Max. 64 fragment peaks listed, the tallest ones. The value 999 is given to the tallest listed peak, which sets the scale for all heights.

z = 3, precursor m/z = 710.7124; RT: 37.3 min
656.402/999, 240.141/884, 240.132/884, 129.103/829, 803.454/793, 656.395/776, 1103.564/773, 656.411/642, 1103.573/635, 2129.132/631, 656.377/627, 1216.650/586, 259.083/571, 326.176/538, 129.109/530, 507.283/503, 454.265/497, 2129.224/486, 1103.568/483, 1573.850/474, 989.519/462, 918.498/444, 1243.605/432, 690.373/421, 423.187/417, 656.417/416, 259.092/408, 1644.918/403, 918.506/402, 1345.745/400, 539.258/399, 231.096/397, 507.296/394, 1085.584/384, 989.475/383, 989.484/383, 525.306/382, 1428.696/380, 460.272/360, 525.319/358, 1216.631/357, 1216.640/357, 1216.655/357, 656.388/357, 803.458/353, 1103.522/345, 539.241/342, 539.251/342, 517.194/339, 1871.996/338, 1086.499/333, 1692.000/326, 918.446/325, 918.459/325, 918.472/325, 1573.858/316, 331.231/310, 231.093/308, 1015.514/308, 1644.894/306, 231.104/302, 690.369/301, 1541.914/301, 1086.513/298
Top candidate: EELNADLFRGTLDPVEKAL
Confidence in the match: 0.90
Theoretical neutral mass: 2129.1004 Da; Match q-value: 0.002; From protein: Heat shock cognate 71 kDa protein (HSPA8, P11142); Position in protein: 303-321
Interpreted peaks: y6 = 656.395, b2 = 259.092, y12 = 1345.745, a2 = 231.096, y4 = 460.272, b5-18 = 539.251, y17 = 1871.996, y14 = 1573.858, y3 = 331.231, y15 = 1644.894

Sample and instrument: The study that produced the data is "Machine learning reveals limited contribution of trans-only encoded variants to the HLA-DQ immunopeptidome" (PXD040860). This sample is of Homo sapiens origin. Recorded for this sample: run type: fraction series; strain: IHW09063; material: HLA-homozygous B lymphoblastoid cells; medium: RPMI with 15% fetal bovine serum and sodium pyruvate; extract: HLA-DQ-bound peptides (SPVL3 antibody affinity eluate); fraction: RP-HPLC fraction 24. Take into account that no protease digestion was applied to these peptides. Spectrometer: TripleTOF 5600.